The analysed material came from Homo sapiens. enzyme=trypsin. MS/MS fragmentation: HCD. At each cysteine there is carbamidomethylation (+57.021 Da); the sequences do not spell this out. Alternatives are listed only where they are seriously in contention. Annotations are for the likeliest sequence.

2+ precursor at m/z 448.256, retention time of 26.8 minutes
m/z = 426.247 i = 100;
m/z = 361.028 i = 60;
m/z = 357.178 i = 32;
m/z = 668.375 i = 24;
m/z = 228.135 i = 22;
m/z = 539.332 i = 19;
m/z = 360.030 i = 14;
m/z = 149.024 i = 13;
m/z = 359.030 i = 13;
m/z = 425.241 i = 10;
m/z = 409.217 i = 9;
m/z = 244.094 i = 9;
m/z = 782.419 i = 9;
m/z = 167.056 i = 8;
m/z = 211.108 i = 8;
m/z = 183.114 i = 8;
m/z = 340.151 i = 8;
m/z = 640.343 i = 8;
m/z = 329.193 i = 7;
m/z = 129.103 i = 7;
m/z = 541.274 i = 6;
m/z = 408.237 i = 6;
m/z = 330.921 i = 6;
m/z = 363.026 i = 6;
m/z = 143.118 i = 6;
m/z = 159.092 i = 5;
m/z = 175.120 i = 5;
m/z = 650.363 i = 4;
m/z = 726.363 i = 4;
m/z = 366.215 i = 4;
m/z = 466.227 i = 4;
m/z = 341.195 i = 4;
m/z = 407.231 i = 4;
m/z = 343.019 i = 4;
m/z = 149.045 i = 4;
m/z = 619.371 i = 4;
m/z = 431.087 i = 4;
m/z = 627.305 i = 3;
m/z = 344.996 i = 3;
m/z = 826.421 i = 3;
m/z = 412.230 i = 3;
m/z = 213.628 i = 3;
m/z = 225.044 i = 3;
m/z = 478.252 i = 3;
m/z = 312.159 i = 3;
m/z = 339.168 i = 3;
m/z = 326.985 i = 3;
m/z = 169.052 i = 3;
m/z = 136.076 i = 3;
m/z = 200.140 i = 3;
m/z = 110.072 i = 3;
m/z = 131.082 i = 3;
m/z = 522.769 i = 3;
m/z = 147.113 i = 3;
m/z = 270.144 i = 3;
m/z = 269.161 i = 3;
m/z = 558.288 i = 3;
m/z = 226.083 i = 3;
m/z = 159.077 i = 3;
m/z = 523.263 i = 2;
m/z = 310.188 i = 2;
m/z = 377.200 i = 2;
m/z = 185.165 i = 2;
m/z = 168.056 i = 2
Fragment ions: y1 +R = 175.120; y3 +PG = 329.193; y4 +P = 426.247; y4^2 = 213.628; y5 +I = 539.332; y6 +E = 668.375; y7 +N = 782.419; b2 +LN = 228.135; b3 +E = 357.178; y4-18 = 408.237; y4-17 = 409.217; y6-18 = 650.363; b2-17 = 211.108; b3-18 = 339.168; b3-17 = 340.151; a2 = 200.140; int. NE-18 = 226.083; int. NE = 244.094
Proposed sequence: LNEIPPGR
Probability: 99%
Theoretical neutral mass: 894.4923 Da | Intensity explained: 50% | Backbone bonds with an ion: 6 of 7 | Source protein: Innate immunity activator protein (INAVA, Q3KP66) | Residues: 7-14 | Organism: Homo sapiens | Order not fixed by the main ion series: P6-G7